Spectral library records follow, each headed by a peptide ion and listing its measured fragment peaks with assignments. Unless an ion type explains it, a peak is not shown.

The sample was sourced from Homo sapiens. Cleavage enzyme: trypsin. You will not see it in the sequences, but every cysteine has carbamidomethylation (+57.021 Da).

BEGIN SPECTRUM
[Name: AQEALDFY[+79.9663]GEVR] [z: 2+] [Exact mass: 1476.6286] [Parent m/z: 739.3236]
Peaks
- m/z 314.169 (7) [int. EAL]
- m/z 329.148 (19) [b3]
- m/z 383.153 (16) [b4-NH3]
- m/z 400.182 (57) [b4]
- m/z 460.249 (14) [y4]
- m/z 483.189 (9) [y7²⁺]
- m/z 513.266 (42) [b5]
- m/z 530.731 (10) [y8-H2O²⁺]
- m/z 639.778 (22) [y10²⁺]
- m/z 690.342 (8) [precursor-H3PO4²⁺]
- m/z 695.300 (10) [y11-NH3²⁺]
- m/z 703.279 (24) [y5]
- m/z 730.821 (14) [precursor-NH3²⁺]
- m/z 775.355 (10) [b7]
- m/z 850.346 (22) [y6]
- m/z 965.379 (100) [y7]
- m/z 1078.465 (25) [y8]
- m/z 1079.467 (31) [y8 13C]
- m/z 1149.499 (39) [y9]
- m/z 1278.546 (60) [y10]
END SPECTRUM
Est. probability: 99%